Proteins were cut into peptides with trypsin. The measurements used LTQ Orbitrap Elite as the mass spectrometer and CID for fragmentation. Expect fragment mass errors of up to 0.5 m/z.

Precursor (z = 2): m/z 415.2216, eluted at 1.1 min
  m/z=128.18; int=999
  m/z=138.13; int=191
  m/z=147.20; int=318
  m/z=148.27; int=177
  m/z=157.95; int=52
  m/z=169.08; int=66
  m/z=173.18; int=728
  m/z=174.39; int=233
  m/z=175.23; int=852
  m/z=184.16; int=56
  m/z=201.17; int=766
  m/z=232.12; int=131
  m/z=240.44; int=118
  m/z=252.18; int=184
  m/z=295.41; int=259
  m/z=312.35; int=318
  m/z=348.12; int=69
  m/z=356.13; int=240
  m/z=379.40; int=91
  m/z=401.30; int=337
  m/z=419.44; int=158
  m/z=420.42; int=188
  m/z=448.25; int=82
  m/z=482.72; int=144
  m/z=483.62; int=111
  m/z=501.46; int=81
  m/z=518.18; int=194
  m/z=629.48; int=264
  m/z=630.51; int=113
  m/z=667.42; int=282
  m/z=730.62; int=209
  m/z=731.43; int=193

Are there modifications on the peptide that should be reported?
Yes, the following: oxidation on M3.

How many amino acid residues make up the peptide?
Residues: 7.

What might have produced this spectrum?
VTM[Oxidation]AVHR
ID confidence: 99%
Next best: nothing close

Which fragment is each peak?
175.23 is y1, 201.17 is b2, 173.18 is a2, 401.30 is b4-H2O, 312.35 is y2, 629.48 is y5, 730.62 is y6, 419.44 is b4, 630.51 is y5 isotope, 348.12 is b3, 184.16 is b2-NH3

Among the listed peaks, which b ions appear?
b2, b3 and b4.

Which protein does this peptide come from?
Serine (or cysteine) peptidase inhibitor, clade A (alpha-1 antiproteinase, antitrypsin), member 16 (Serpina16, D3Z660), residues 346 to 352.

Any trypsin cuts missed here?
No missed sites.

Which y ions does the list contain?
y1, y2, y5 and y6.